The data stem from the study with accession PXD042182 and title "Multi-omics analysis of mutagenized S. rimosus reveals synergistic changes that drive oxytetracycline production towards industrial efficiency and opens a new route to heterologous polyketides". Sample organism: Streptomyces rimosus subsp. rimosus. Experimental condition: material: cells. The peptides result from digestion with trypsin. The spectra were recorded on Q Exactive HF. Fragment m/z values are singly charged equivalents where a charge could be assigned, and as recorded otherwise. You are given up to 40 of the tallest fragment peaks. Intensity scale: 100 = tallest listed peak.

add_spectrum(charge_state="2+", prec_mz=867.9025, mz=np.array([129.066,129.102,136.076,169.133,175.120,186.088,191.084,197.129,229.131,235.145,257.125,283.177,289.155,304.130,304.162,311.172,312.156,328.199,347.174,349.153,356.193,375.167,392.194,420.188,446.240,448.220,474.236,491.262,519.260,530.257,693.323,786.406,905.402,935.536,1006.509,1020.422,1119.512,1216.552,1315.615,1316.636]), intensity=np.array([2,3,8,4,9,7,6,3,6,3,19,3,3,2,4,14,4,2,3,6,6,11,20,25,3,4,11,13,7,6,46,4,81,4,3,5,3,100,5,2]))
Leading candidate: AGGAYVPVDPDYPEER
Certainty: 99%
Mods: none
Elemental formula: C77H111N19O27
Monoisotopic mass: 1733.7897 Da
Mass error: +0.4 ppm
Intensity explained: 81%
Cleavages seen: 12 of 15
Protein match: Dimodular nonribosomal peptide synthase (dhbF14, A0ABY3ZFU4)
Position in protein: 3518-3533
Species: Streptomyces rimosus
Order not shown by the fragments: A1-G2, P10-D11, P13-E14
Ions assigned: b2 (129.066) | Imm-Y (136.076) | int VP-CO (169.133) | y1 (175.120) | b3 (186.088) | int VP (197.129) | a4 (229.131) | b4 (257.125) | y2 (304.162) | int PVD (312.156) | int GGAY (349.153) | a5 (392.194) | b5 (420.188) | a6 (491.262) | b6 (519.260) | y4 (530.257) | y5 (693.323) | y7 (905.402) | y8 (1020.422) | y9 (1119.512) | y10 (1216.552) | y11 (1315.615)